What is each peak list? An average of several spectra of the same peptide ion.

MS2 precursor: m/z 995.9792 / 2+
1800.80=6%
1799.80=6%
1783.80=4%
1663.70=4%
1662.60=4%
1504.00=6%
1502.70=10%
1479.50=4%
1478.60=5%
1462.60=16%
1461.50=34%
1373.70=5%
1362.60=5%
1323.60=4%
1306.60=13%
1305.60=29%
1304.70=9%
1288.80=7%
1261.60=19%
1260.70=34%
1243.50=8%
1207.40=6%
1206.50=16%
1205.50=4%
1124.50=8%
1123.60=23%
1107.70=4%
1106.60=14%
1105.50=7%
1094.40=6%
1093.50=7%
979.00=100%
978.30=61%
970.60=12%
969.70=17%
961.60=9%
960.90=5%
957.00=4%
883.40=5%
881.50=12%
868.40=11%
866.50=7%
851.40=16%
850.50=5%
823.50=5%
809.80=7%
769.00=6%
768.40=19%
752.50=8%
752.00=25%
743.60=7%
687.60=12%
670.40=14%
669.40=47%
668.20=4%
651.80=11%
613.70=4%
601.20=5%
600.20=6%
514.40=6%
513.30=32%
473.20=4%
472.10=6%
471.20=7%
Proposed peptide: QMNDEIHQNLVGVSNHR
Estimated confidence: almost certain, 99%
Elemental formula: C81H131N29O28S
Theoretical neutral mass: 1989.9439 Da
Explained intensity: 54%
Cleavages seen: 9 of 16
Protein match: Pyruvate formate-lyase 1-activating enzyme (pflA, P0A9N4)
Organism: Escherichia coli
Ion assignments: [(513.30, "y4"), (669.40, "y6"), (768.40, "y7"), (881.50, "y8"), (1123.60, "y10"), (1260.70, "y11"), (1373.70, "y12"), (687.60, "y12++"), (1502.70, "y13"), (752.00, "y13++"), (866.50, "y15++"), (868.40, "b7"), (1478.60, "b13"), (1106.60, "y10-NH3"), (471.20, "b4-H2O"), (600.20, "b5-H2O"), (850.50, "b7-H2O"), (851.40, "b7-NH3"), (1093.50, "b9-NH3"), (1205.50, "b10-H2O"), (1206.50, "b10-NH3"), (1304.70, "b11-H2O"), (1305.60, "b11-NH3"), (1362.60, "b12-NH3"), (1799.80, "b16-NH3"), (514.40, "y4 13C"), (670.40, "y6 13C"), (1107.70, "y10-NH3 13C"), (1124.50, "y10 13C"), (1207.40, "b10-NH3 13C"), (1261.60, "y11 13C"), (1306.60, "b11-NH3 13C"), (1479.50, "b13 13C"), (1800.80, "b16-NH3 13C")]

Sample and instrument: The sample is from Escherichia coli. Fragment ions were generated by CID. Fragment m/z values are accurate only to about 0.5.